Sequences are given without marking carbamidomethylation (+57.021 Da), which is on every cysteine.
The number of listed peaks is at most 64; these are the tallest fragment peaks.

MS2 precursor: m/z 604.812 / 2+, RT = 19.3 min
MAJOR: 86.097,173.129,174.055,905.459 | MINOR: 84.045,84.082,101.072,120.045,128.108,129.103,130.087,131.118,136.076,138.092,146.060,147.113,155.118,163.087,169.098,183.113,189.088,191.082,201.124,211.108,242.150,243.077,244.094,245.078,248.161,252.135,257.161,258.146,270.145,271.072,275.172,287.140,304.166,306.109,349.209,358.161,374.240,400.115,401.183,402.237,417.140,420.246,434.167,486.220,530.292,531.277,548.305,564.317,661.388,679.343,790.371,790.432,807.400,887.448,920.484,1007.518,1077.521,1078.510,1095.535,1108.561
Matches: {"LW(+3.99)DELQATTK": "90%"}
Formula: C53H85N13O19 | Calculated monoisotopic mass: 1207.6085 Da | Intensity explained: 51% | Bond coverage: 9 of 9 | Neutral mass: 1207.609 Da
Peak identities:
86.097	immonium L/I
905.459	y8
661.388	y6
420.246	y4
548.305	y5
147.113	y1
790.432	y7
304.166	b2
349.209	y3
129.103	y1-H2O
1095.535	y9
101.072	immonium Q
248.161	y2
84.082	immonium K-NH3
84.045	immonium E-H2O
245.078	internal-DE
130.087	y1-NH3
306.109	internal-W(+3.99)D
242.150	internal-LQ
1078.510	y9-NH3
887.448	y8-H2O
1077.521	y9-H2O
531.277	y5-NH3
401.183	b3-H2O
358.161	internal-DEL
530.292	y5-H2O
486.220	internal-DELQ
402.237	y4-H2O

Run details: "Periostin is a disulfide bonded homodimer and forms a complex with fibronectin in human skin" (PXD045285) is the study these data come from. The analysed material came from Homo sapiens. Recorded for this sample: material: skin; fraction: lower gel band. Digest: trypsin. Mass spectrometer Orbitrap Eclipse, fragmentation HCD.